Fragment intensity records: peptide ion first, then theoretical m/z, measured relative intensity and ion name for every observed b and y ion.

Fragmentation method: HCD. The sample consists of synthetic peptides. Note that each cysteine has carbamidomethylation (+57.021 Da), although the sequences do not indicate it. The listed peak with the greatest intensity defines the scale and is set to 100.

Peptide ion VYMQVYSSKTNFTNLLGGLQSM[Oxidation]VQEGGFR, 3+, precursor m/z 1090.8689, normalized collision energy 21
(175.119 : 30) [y1]
(263.139 : 20) [b2]
(436.230 : 50) [y4]
(522.238 : 30) [b4]
(565.273 : 50) [y5]
(577.767 : 20) [y10 2+]
(621.307 : 50) [b5]
(662.819 : 20) [y12 2+]
(691.330 : 40) [y13 2+]
(693.331 : 50) [y6]
(747.872 : 30) [y14 2+]
(784.370 : 20) [b6]
(792.400 : 30) [y7]
(804.414 : 20) [y15 2+]
(832.393 : 20) [b14 2+]
(861.436 : 10) [y16 2+]
(888.935 : 90) [b15 2+]
(939.435 : 30) [y8]
(945.477 : 30) [b16 2+]
(973.988 : 20) [b17 2+]
(985.494 : 10) [y18 2+]
(1002.498 : 30) [b18 2+]
(1026.467 : 100) [y9]
(1059.040 : 20) [b19 2+]
(1086.529 : 10) [b9]
(1123.070 : 20) [b20 2+]
(1154.526 : 80) [y10]
(1244.118 : 10) [y23 2+]
(1267.610 : 20) [y11]
(1289.638 : 10) [b23 2+]
(1324.631 : 40) [y12]
(1325.650 : 50) [y24 2+]
(1375.184 : 10) [y25 2+]
(1381.653 : 100) [y13]
(1494.737 : 30) [y14]
(1549.736 : 10) [b13]

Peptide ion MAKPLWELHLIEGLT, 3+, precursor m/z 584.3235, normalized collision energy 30
(120.066 : 100) [y1]
(203.085 : 5) [b2]
(233.150 : 4) [y2]
(331.180 : 10) [b3]
(428.233 : 2) [b4]
(428.723 : 1) [b7 2+]
(541.317 : 4) [b5]
(553.794 : 43) [b9 2+]
(610.336 : 50) [b10 2+]
(666.878 : 19) [b11 2+]
(727.396 : 3) [b6]
(731.400 : 13) [b12 2+]
(759.911 : 60) [b13 2+]
(816.453 : 7) [b14 2+]
(856.439 : 4) [b7]
(969.523 : 7) [b8]
(1106.582 : 4) [b9]
(1219.666 : 3) [b10]

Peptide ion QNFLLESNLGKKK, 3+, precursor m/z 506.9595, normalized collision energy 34
(147.113 : 25) [y1]
(230.666 : 1) [y4 2+]
(243.109 : 14) [b2]
(275.208 : 17) [y2]
(287.208 : 4) [y5 2+]
(344.229 : 5) [y6 2+]
(387.745 : 29) [y7 2+]
(390.177 : 10) [b3]
(403.303 : 5) [y3]
(452.267 : 42) [y8 2+]
(460.324 : 47) [y4]
(503.261 : 6) [b4]
(508.809 : 100) [y9 2+]
(565.351 : 38) [y10 2+]
(573.408 : 19) [y5]
(616.345 : 2) [b5]
(638.885 : 17) [y11 2+]
(686.883 : 5) [b12 2+]
(695.906 : 5) [y12 2+]
(774.483 : 39) [y7]
(903.526 : 31) [y8]
(1016.610 : 16) [y9]
(1129.694 : 2) [y10]

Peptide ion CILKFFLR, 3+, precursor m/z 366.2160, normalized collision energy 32
(175.119 : 30) [y1]
(218.139 : 1) [y3 2+]
(274.122 : 15) [b2]
(288.203 : 32) [y2]
(355.721 : 12) [y5 2+]
(387.206 : 3) [b3]
(412.263 : 2) [y6 2+]
(435.271 : 53) [y3]
(582.340 : 100) [y4]
(662.369 : 2) [b5]
(710.435 : 28) [y5]
(823.519 : 7) [y6]

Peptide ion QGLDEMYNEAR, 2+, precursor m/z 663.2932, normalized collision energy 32
(175.119 : 19) [y1]
(186.087 : 23) [b2]
(246.156 : 39) [y2]
(299.171 : 22) [b3]
(375.199 : 12) [y3]
(489.242 : 48) [y4]
(652.305 : 100) [y5]
(783.345 : 87) [y6]
(912.388 : 58) [y7]
(1027.415 : 74) [y8]
(1140.499 : 20) [y9]
(1197.521 : 22) [y10]

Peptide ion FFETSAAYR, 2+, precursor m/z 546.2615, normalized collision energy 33
(175.119 : 8) [y1]
(295.144 : 18) [b2]
(338.182 : 4) [y2]
(409.219 : 8) [y3]
(424.187 : 3) [b3]
(480.257 : 12) [y4]
(567.289 : 23) [y5]
(668.336 : 56) [y6]
(797.379 : 100) [y7]
(944.447 : 22) [y8]